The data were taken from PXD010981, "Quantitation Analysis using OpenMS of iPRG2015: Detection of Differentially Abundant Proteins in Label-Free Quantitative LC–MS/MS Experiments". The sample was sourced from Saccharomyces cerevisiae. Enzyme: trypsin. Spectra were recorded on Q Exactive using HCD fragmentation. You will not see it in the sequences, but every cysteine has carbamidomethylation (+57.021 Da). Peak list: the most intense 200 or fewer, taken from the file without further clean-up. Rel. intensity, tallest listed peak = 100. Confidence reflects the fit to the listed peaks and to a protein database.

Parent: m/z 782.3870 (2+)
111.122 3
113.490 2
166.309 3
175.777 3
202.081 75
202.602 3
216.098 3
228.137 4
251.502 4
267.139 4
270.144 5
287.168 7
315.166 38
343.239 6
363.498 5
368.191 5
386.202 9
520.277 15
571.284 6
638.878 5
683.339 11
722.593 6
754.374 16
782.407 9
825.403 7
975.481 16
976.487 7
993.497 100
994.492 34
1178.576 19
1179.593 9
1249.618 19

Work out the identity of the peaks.
520.277 y5, 683.339 y6, 754.374 y7, 825.403 y8, 993.497 y10, 1178.576 y12, 1249.618 y13, 202.081 b2, 315.166 b3, 386.202 b4, 571.284 b6, 975.481 y10-H2O, 368.191 b4-H2O, 287.168 a3, 216.098 TN internal, 976.487 y10-H2O 13C, 994.492 y10 13C

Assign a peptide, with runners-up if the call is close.
- SNLAGQPAAAYTNTGK, probability 99%

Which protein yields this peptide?
WD repeat-containing protein YMR102C (YMR102C, Q03177), residues 726 to 741.

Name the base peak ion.
That's y10 at m/z 993.497, in other words the last 10 residues (PAAAYTNTGK), charge 1+.

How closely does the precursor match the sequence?
With a calculated m/z of 782.3917, the error comes to -6.0 ppm.